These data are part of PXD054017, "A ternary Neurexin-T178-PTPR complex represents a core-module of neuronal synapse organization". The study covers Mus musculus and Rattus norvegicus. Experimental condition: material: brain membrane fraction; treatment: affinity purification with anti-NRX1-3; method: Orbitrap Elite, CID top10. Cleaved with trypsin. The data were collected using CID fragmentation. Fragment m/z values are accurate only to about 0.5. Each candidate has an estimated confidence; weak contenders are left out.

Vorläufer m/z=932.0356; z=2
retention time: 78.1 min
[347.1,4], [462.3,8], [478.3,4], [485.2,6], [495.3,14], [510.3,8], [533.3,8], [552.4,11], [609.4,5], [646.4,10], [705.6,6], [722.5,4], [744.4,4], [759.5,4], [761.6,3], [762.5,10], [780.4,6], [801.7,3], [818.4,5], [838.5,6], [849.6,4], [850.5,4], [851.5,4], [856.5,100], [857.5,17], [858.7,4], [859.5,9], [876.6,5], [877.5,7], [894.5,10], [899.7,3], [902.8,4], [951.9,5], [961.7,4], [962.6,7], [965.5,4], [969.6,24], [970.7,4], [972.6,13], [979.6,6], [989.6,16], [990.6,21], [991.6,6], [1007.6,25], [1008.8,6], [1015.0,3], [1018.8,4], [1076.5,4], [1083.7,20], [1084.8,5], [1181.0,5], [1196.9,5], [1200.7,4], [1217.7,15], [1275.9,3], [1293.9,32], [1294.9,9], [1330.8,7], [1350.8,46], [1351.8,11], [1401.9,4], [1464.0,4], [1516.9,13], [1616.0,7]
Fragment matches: y3+ at 347.1, y4+ at 462.3, y5+ at 533.3, y6+ at 646.4, y7+ at 759.5, y8+ at 856.5, y9+ at 969.6, y10+ at 1083.7, y11+ at 1196.9, y12+ at 1293.9, y13+ at 1350.8, y14+ at 1464.0, b8+ at 780.4, b9+ at 894.5, b10+ at 1007.6, b12+ at 1217.7, b13+ at 1330.8, b14+ at 1401.9, b15+ at 1516.9, b16+ at 1616.0, y8-H2O+ at 838.5, y12-H2O+ at 1275.9, b5-H2O+ at 495.3, b6-H2O+ at 552.4, b8-H2O+ at 762.5, b9-H2O+ at 876.6, b9-NH3+ at 877.5, b10-H2O+ at 989.6, b10-NH3+ at 990.6, b12-NH3+ at 1200.7, a10+ at 979.6, y8+ iso1 at 857.5, y9+ iso1 at 970.7, b10-NH3+ iso1 at 991.6, b10+ iso1 at 1008.8, y10+ iso1 at 1084.8, y12+ iso1 at 1294.9, y13+ iso1 at 1351.8
Peptide candidates:
- (+27.99)-KEGGLGPLNIPLLADVTK, 0.80
- K(+27.99)EGGLGPLNIPLLADVTK, 0.05
- something else, 0.15
The peaks do not settle the modification site.